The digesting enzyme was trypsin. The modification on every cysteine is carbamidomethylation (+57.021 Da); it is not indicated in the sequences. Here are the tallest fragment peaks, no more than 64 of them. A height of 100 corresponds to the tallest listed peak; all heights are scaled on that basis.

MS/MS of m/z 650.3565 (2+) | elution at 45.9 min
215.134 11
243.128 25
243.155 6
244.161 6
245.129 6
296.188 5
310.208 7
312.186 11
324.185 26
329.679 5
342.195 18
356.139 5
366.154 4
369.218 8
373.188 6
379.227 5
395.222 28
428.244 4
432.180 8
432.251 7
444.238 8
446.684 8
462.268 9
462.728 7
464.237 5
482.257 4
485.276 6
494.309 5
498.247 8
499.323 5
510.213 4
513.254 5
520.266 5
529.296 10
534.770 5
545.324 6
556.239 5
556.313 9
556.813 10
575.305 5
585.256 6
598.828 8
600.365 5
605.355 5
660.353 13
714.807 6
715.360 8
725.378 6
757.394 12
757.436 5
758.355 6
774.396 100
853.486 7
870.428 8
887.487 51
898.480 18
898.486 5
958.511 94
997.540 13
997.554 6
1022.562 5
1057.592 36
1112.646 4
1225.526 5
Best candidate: EIVAINDLTSPK - secure
Calculated mass: 1298.7082 Da; Precursor error: -7.5 ppm; Observed mass: 1298.698 Da; Specificity: one end was not made by the enzyme; Residues whose order the peaks leave open: E1-I2, T9-S10, P11-K12
Identified fragments: y2 (244.161), b4-H2O (395.222), y4 (432.251), y8++ (444.238), y10++ (529.296), y5 (545.324), y6 (660.353), y7 (774.396), y8 (887.487), y9 (958.511), y10 (1057.592)